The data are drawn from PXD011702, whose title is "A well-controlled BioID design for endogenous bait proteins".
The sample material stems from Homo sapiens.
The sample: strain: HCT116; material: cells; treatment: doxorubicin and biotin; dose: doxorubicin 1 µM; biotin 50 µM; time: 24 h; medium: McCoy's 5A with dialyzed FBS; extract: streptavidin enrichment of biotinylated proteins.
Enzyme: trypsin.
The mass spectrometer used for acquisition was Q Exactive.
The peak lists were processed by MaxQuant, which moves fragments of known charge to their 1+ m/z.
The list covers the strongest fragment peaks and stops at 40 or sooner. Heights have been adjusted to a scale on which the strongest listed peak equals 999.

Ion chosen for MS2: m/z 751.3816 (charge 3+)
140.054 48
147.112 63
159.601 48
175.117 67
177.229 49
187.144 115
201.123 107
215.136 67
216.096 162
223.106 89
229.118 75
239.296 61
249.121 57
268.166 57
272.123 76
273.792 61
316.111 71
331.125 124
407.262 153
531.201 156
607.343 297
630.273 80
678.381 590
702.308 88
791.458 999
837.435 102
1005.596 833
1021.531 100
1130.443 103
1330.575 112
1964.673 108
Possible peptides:
  SQDAEVGDGTTSVTLLAAEFLK (confidence 0.90)
Modifications: none; Elemental formula: C97H158N24O37; Mass error: +0.4 ppm; Explained intensity: 82%; Bonds covered: 10 of 21; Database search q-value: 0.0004; Protein: T-complex protein 1 subunit eta (CCT7, Q99832); Residues: 85-106; Neutral mass: 2251.123 Da; Order not fixed by the main ion series: S1-Q2, A4-E5, G7-V13, T14-L15, A18-E19, F20-L21
Peaks accounted for:
140.054 48 ?
147.112 63 y1
159.601 48 ?
175.117 67 ?
177.229 49 ?
187.144 115 int(TL-CO)
201.123 107 int(VT)
215.136 67 int(TL)
216.096 162 b2
223.106 89 ?
229.118 75 int(EV)
239.296 61 ?
249.121 57 ?
268.166 57 ?
272.123 76 int(VGD)
273.792 61 ?
316.111 71 int(DAE)
331.125 124 b3
407.262 153 y3
531.201 156 b5
607.343 297 y5
630.273 80 b6
678.381 590 y6
702.308 88 ?
791.458 999 y7
837.435 102 ?
1005.596 833 y9
1021.531 100 ?
1130.443 103 b12-H2O
1330.575 112 b14-H2O
1964.673 108 ?